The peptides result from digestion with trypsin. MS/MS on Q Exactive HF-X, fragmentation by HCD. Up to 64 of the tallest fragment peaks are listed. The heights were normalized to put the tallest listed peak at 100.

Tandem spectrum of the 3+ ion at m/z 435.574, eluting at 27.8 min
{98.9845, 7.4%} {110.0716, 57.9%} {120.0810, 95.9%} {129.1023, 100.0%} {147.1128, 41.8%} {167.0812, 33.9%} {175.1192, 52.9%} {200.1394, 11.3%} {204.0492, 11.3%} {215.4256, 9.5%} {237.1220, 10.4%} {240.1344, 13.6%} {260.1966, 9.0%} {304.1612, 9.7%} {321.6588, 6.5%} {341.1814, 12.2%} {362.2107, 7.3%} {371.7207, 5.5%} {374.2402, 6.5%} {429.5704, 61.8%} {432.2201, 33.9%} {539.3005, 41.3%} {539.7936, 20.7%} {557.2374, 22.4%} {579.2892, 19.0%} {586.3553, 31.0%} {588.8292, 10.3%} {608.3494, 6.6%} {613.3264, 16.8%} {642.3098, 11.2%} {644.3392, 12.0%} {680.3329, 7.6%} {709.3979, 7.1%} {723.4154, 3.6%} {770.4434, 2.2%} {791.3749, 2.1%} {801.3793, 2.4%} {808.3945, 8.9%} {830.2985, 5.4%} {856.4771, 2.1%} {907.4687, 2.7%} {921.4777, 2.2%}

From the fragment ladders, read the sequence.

Precursor (3+) at m/z 435.574: neutral mass 1303.700 Da.

y ions, from the C-terminus, starting at water plus a proton (19.018):
y1 175.1192: +156.1014 = R
y2 304.1612: +129.0420 = E
y3 432.2201: +128.0589 = Q
y4 579.2892: +147.0691 = F
y5 680.3329: +101.0437 = T
y6 808.3945: +128.0616 = Q
MH+ - last y ion: 496.31 = unidentified residues

Partial sequence: [496.31]QTFQER.

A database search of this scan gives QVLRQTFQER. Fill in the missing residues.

QVLR accounts for the 496.31 gap (calc. 496.312).
Peptide mass: 1303.700 Da (calculated).

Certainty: 99%
Fragment matches: 175.1192 (y1); 304.1612 (y2); 432.2201 (y3); 579.2892 (y4); 680.3329 (y5); 808.3945 (y6); 588.8292 (y9++); 791.3749 (y6-NH3); 608.3494 (b5-NH3); 709.3979 (b6-NH3); 200.1394 (a2); 429.5704 (p-H2O+++); 120.0810 (F immonium)